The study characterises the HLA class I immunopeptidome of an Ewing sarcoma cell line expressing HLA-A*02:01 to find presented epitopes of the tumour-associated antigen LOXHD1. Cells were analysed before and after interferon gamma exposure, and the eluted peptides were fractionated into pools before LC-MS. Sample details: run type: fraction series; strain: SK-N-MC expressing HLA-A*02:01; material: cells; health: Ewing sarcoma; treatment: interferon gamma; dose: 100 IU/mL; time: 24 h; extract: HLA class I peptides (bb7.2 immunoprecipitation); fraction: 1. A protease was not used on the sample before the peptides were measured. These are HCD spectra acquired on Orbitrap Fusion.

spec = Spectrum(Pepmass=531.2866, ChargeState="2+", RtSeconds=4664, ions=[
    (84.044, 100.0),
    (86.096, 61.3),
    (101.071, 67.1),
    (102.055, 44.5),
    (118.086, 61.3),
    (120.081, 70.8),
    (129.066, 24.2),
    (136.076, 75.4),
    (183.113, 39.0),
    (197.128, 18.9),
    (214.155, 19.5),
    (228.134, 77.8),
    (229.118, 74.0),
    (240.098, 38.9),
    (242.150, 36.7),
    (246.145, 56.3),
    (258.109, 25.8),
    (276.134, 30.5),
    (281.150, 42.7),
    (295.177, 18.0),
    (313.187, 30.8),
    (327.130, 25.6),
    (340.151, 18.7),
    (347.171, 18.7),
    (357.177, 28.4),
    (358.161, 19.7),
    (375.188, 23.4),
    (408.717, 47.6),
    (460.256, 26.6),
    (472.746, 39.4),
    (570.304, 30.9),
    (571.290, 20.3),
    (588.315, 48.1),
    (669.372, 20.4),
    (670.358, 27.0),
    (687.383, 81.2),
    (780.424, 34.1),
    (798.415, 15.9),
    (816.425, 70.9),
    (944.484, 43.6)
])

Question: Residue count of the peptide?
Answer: Its length is 9 residues.

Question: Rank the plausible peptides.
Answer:
1) QLAFQVEQV | high

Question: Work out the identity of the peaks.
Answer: imm. E-H2O = 84.044; imm. L/I = 86.096; a1 = 101.071; imm. E = 102.055; y1 = 118.086; imm. F = 120.081; a2 = 214.155; y2-H2O = 228.134; y2-NH3 = 229.118; int(EQ-H2O) = 240.098; b2 = 242.150; y2 = 246.145; int(EQ) = 258.109; int(FQ) = 276.134; b3-H2O = 295.177; b3 = 313.187; int(AFQ) = 347.171; y3-H2O = 357.177; y3-NH3 = 358.161; y3 = 375.188; b4 = 460.256; b5-H2O = 570.304; b5-NH3 = 571.290; b5 = 588.315; b6-H2O = 669.372; b6-NH3 = 670.358; b6 = 687.383; b7-H2O = 798.415; b7 = 816.425; b8 = 944.484

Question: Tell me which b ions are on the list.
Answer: b2, b3, b4, b5, b6, b7 and b8.